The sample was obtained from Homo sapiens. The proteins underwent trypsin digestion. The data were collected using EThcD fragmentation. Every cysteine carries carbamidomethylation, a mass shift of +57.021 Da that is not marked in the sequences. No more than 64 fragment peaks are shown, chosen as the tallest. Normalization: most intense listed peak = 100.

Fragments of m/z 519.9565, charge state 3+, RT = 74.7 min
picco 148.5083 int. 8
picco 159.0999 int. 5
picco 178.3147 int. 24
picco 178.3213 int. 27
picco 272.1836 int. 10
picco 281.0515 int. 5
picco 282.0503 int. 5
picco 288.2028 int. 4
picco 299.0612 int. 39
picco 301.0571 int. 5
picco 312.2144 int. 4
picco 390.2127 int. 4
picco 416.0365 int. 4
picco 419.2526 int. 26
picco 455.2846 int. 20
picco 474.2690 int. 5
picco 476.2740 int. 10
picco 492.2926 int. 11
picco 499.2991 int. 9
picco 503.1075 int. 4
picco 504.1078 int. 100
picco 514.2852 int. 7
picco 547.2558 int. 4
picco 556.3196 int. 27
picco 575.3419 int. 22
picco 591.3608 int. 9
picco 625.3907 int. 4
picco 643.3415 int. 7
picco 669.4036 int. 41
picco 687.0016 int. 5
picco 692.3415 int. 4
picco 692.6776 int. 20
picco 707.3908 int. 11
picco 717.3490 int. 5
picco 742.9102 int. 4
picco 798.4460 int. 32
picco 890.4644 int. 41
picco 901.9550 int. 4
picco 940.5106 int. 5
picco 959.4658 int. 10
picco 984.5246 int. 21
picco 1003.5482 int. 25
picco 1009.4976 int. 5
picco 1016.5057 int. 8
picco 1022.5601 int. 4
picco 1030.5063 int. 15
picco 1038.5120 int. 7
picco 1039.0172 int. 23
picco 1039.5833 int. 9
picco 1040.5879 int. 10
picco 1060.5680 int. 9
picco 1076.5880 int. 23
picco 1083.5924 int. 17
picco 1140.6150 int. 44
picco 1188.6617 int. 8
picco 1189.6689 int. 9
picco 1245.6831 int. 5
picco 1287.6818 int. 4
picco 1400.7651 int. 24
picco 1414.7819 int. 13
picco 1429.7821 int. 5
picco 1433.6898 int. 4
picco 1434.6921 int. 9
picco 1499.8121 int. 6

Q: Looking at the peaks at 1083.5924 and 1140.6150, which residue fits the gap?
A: The gap equals 57.0226 and corresponds to glycine (G), which has a residue mass of 57.0215.

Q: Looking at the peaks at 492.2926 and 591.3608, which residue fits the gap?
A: Difference 99.0682, in line with valine (V) (residue mass 99.0684).

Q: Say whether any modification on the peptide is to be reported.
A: No modification to report.

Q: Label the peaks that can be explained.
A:
1140.6150 c11
890.4644 z7
669.4036 c7
798.4460 c8
556.3196 c6
419.2526 z3
1003.5482 z8
1400.7651 c13
1076.5880 y9
575.3419 z5
984.5246 c9
1083.5924 c10
1414.7819 z13+1
492.2926 y4
707.3908 z13^2+
476.2740 z4
272.1836 z2
1060.5680 z9
1189.6689 z10+1
499.2991 c5
591.3608 y5
1188.6617 z10
514.2852 precursor-17^3+
159.0999 z1
1245.6831 z11
1429.7821 y13
288.2028 y2
1287.6818 c12

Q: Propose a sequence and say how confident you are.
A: {"QAPGKGLEWVGFIR": "secure, 99%"}

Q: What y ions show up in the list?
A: y2, y4, y5, y9 and y13.

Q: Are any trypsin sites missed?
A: It contains 1, located after K5.